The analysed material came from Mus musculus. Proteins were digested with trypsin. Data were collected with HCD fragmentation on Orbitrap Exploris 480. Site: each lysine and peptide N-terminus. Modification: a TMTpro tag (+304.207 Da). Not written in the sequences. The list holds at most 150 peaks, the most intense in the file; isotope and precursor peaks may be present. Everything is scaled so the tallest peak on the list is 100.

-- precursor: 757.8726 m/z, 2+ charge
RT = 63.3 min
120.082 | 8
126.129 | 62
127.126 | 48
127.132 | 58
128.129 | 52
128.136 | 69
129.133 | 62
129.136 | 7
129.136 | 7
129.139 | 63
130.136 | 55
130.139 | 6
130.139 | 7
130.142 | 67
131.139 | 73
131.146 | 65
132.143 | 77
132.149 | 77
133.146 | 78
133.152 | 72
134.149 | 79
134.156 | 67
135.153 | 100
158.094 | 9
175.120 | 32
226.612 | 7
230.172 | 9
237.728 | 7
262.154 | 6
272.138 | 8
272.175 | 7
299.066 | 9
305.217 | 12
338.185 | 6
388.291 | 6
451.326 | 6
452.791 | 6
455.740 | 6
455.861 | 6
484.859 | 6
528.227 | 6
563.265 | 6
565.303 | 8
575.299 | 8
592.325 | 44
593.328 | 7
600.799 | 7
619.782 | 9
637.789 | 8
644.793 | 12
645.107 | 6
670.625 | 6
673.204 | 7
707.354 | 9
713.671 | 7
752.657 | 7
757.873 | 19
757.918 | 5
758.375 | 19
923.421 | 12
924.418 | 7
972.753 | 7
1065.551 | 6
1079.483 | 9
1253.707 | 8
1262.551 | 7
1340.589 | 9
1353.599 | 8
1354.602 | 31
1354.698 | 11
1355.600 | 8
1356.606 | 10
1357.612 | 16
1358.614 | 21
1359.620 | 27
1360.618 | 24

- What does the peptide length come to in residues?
  10 residues long.

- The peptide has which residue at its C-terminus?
  R = arginine.

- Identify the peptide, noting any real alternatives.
  #1 MENEDVFGNR (high)

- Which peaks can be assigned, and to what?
  175.120: y1
592.325: y5
707.354: y6
1079.483: y9
565.303: b2
923.421: b5
158.094: y1-NH3
272.138: y2-NH3
575.299: y5-NH3
757.873: parent++
120.082: immonium F
305.217: whole tag
126.129: tag reporter
127.126: tag reporter
127.132: tag reporter
128.129: tag reporter
128.136: tag reporter
129.133: tag reporter
129.136: tag reporter
129.136: tag reporter
129.139: tag reporter
130.136: tag reporter
130.139: tag reporter
130.139: tag reporter
130.142: tag reporter
131.139: tag reporter
131.146: tag reporter
132.143: tag reporter
132.149: tag reporter
133.146: tag reporter
133.152: tag reporter
134.149: tag reporter
134.156: tag reporter
135.153: tag reporter
593.328: y5 isotope
758.375: parent++ isotope
924.418: b5 isotope

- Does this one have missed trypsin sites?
  No missed sites.

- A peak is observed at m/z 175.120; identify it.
  The peak at m/z 175.120 is the ion y1, which here means the last residue (R), charge 1+.

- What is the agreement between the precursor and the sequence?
  The computed m/z is 757.8651; the error is therefore +9.9 ppm.